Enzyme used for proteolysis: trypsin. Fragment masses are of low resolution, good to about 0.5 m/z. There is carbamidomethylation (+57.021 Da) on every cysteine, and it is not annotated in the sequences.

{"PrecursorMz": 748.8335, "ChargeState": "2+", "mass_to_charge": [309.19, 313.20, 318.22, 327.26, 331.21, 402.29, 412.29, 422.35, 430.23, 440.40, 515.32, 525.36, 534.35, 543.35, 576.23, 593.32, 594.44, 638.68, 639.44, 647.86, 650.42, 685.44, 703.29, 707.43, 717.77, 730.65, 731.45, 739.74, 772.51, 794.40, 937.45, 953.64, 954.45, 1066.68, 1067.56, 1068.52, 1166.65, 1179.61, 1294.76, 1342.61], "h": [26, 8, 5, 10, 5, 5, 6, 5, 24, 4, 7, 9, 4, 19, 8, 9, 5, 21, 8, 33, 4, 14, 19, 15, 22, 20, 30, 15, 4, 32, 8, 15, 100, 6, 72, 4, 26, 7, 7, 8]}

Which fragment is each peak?
318.22 y2, 593.32 y4, 707.43 y5, 794.40 y6, 954.45 y7, 1067.56 y8, 534.35 y8++, 1166.65 y9, 1294.76 y10, 647.86 y10++, 331.21 b3, 430.23 b4, 543.35 b5, 703.29 b6, 1179.61 b10, 1342.61 b11, 576.23 y4-NH3, 937.45 y7-NH3, 313.20 b3-H2O, 412.29 b4-H2O, 525.36 b5-H2O, 685.44 b6-H2O, 772.51 b7-H2O, 402.29 a4, 515.32 a5, 739.74 precursor-H2O++, 594.44 y4 M+1, 1068.52 y8 M+1

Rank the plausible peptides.
TTQVICSNCDYK(+8)
Certainty: 0.99
Could also be: n/a

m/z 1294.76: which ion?
The peak at m/z 1294.76 is the ion y10, which here means the last 10 residues (QVICSNCDYK), charge 1+.

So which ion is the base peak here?
The peak at m/z 954.45 belongs to y7, i.e. the last 7 residues (CSNCDYK), charge 1+.

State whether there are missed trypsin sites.
None present.